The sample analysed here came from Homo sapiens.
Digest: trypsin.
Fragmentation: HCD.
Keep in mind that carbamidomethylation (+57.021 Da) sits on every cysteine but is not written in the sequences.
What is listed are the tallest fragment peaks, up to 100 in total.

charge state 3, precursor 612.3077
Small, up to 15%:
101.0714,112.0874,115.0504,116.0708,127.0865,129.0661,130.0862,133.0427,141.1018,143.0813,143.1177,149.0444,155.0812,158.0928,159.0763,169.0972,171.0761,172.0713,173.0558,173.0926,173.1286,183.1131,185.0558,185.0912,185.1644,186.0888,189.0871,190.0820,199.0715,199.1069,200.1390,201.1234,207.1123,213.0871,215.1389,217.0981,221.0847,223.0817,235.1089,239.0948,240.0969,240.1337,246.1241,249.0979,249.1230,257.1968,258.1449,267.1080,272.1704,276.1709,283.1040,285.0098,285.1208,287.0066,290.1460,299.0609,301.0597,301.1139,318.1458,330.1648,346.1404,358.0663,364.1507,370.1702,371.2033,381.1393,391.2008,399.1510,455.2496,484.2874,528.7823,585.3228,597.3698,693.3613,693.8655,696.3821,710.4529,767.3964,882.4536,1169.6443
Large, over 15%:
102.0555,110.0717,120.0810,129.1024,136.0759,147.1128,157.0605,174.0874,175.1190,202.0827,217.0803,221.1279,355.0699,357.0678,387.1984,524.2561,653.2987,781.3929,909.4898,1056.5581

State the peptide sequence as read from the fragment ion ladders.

The precursor appears at m/z 612.3077 with charge 3+; its neutral mass is 1833.901 Da.

Stepping through the y ions from the C-terminus, beginning from water plus a proton (19.018):
y1 175.1190: +156.1012 = R
y2 290.1460: +115.0270 = D
y3 387.1984: +97.0524 = P
y4 524.2561: +137.0577 = H
y5 653.2987: +129.0426 = E
y6 781.3929: +128.0942 = K
y7 909.4898: +128.0969 = K
y8 1056.5581: +147.0683 = F
y9 1169.6443: +113.0862 = L/I
Remaining mass between the last y ion and MH+: 665.26 = a gap (residues unknown)

Together the steps give [665.26]LFKKEHPDR, with each open stretch written as its mass. Each L may be isoleucine.

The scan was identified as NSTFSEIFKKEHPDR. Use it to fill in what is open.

- NSTFSE: calculated 665.266, observed 665.26
The peptide's calculated mass is 1833.901 Da.

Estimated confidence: firm, 99%
Explained peaks:
ion	m/z
immonium E	102.0555
immonium H	110.0717
immonium R-NH3	112.0874
immonium F	120.0810
y1-NH3	158.0928
a2	174.0874
y1	175.1190
b2-NH3	185.0558
b2	202.0827
b3-H2O	285.1208
y2	290.1460
y5-H2O++	318.1458
int SEI	330.1648
int FSE-H2O	346.1404
int FSE	364.1507
y3-NH3	370.1702
y3	387.1984
y6++	391.2008
y7++	455.2496
y4	524.2561
y8++	528.7823
y9++	585.3228
y5	653.2987
y11++	693.3613
y11++ M+1	693.8655
y6	781.3929
y7	909.4898
y8	1056.5581
y9	1169.6443